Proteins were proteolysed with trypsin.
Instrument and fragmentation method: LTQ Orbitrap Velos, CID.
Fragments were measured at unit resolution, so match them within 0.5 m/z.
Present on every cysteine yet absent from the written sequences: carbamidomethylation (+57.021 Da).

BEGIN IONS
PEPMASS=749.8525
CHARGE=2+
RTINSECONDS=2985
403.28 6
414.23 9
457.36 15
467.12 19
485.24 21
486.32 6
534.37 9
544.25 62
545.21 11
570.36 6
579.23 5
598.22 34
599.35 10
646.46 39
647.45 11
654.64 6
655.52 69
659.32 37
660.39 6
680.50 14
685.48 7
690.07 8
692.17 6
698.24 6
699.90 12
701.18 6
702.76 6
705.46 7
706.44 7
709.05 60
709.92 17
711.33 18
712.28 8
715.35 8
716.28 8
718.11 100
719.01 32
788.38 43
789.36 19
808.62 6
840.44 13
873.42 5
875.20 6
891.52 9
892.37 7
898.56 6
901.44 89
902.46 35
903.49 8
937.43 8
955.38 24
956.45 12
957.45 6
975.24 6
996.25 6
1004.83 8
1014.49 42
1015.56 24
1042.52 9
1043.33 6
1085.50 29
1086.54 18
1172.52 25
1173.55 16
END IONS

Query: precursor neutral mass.
The m/z less the proton mass (1.00728), all multiplied by 2, is 1497.690 Da.

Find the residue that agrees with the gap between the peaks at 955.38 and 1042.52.
The observed gap, 87.14, agrees with the residue mass of serine (S), 87.03.

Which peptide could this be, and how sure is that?
(ac)-M(ox)HSAILEDSPNAR
Confidence in the match: almost certain, 99%

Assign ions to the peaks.
414.23: b(3)
457.36: y(4)
467.12: b(4)-H2O
485.24: b(4)
486.32: b(4) isotope
534.37: y(10)-H2O^2+
544.25: y(5)
545.21: y(5) isotope
598.22: b(5)
599.35: b(5) isotope
655.52: y(12)^2+
659.32: y(6)
660.39: y(6) isotope
711.33: b(6)
712.28: b(6) isotope
788.38: y(7)
789.36: y(7) isotope
840.44: b(7)
901.44: y(8)
902.46: y(8) isotope
937.43: b(8)-H2O
955.38: b(8)
956.45: b(8) isotope
1014.49: y(9)
1015.56: y(9) isotope
1042.52: b(9)
1043.33: b(9) isotope
1085.50: y(10)
1086.54: y(10) isotope
1172.52: y(11)
1173.55: y(11) isotope

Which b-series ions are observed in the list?
b3, b4, b5, b6, b7, b8 and b9.

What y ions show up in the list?
y4, y5, y6, y7, y8, y9, y10, y11 and y12.

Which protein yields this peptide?
Isoform B of Glutamine synthetase 2 cytoplasmic (Gs2, P20478-3), residues 1 to 13.

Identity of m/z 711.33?
Assignment for m/z 711.33: b(6), i.e. the first 6 residues (MHSAIL), charge 1+.